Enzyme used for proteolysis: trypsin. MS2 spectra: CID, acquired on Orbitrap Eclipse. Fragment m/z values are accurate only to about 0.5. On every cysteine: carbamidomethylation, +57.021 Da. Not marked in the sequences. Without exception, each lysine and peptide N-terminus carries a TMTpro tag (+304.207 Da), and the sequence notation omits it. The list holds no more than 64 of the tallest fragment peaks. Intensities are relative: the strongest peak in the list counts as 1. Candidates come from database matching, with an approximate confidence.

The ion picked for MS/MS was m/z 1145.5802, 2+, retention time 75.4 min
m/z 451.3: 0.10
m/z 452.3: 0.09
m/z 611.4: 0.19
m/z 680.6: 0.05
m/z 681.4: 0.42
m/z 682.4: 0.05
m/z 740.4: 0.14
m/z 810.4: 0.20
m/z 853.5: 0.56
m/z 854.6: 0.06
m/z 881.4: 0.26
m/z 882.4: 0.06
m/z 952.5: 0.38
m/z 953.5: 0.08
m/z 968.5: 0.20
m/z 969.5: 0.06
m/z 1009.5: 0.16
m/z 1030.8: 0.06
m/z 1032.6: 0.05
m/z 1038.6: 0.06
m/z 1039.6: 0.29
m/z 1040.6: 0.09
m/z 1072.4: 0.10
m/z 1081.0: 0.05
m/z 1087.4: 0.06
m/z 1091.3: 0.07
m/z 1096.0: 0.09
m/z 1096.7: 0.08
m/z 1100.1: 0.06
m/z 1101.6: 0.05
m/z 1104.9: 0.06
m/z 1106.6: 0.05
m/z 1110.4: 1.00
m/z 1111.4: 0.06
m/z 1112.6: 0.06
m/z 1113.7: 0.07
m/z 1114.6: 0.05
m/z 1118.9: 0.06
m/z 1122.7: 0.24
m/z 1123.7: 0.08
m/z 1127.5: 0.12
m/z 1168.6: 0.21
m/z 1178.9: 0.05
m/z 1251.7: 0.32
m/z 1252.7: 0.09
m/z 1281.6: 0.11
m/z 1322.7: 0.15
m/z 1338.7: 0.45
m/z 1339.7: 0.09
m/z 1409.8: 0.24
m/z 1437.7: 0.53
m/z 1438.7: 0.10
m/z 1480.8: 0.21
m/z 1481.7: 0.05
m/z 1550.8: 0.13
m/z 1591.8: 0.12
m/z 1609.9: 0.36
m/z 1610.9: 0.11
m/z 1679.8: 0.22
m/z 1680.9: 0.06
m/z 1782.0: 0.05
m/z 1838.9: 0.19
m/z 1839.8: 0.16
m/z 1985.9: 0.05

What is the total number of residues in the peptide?
It has 16 residues.

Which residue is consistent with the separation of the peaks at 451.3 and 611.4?
gap=160.1; residue=cysteine (C) with carbamidomethylation; residue mass=160.0

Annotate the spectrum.
451.3	y1 +K
611.4	y2 +C
740.4	y3 +E
853.5	y4 +L
968.5	y5 +D
1039.6	y6 +A
1168.6	y7 +E
1281.6	y8 +L
1338.7	y9 +G
1409.8	y10 +A
1480.8	y11 +A
1609.9	y12 +E
1782.0	y14 +GD
1838.9	y15 +G
452.3	b1 +F
681.4	b4 +GGD
810.4	b5 +E
881.4	b6 +A
952.5	b7 +A
1009.5	b8 +G
1122.7	b9 +L
1251.7	b10 +E
1322.7	b11 +A
1437.7	b12 +D
1550.8	b13 +L
1679.8	b14 +E
1591.8	y12-18
682.4	b4+i
854.6	y4+i
882.4	b6+i
953.5	b7+i
969.5	y5+i
1040.6	y6+i
1123.7	b9+i
1252.7	b10+i
1339.7	y9+i
1438.7	b12+i
1481.7	y11+i
1610.9	y12+i
1680.9	b14+i

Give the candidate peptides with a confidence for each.
FGGDEAAGLEADLECK
Est. probability: 99%
Other candidates: -

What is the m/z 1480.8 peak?
m/z 1480.8 is y11: the last 11 residues (AAGLEADLECK), charge 1+.

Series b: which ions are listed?
b1, b4, b5, b6, b7, b8, b9, b10, b11, b12, b13 and b14.

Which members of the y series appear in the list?
y1, y2, y3, y4, y5, y6, y7, y8, y9, y10, y11, y12, y14 and y15.

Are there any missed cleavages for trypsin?
The peptide contains none.